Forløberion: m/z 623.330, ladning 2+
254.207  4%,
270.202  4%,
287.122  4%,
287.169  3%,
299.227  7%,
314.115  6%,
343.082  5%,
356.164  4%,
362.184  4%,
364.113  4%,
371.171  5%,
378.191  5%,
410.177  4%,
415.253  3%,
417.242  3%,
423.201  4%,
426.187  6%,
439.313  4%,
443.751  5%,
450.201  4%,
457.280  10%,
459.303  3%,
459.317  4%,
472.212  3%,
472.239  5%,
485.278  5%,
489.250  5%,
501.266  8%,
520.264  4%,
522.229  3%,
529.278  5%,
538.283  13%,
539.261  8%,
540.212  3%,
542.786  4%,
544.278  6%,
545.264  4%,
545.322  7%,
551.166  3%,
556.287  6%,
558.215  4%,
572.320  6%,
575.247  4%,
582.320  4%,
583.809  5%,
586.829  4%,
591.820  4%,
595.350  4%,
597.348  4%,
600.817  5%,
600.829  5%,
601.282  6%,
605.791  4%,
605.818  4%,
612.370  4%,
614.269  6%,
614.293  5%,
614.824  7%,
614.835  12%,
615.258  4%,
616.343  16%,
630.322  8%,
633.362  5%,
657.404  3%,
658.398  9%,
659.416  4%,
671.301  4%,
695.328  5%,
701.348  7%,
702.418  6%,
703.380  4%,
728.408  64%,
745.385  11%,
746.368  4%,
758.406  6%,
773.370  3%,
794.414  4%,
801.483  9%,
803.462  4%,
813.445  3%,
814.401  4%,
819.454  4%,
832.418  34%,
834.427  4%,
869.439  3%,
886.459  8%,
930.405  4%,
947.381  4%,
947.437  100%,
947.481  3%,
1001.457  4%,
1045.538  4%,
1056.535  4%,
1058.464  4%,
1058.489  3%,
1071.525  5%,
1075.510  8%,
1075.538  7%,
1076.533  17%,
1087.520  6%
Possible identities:
  (cam)-LKDSEAELQR | 0.80
Observed mass: 1244.645 Da
Peak labels: b8++ (472.239); b4 (501.266); y9++ (538.283); precursor-NH3++ (614.824); y5 (616.343); b6 (701.348); y6 (745.385); y7-H2O (814.401); y7 (832.418); y8-NH3 (930.405); y8 (947.437); b9 (1071.525); y9 (1075.538)

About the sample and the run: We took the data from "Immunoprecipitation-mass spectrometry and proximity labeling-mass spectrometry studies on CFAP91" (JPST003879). Derived from Mus musculus. Protein digestion was performed with trypsin.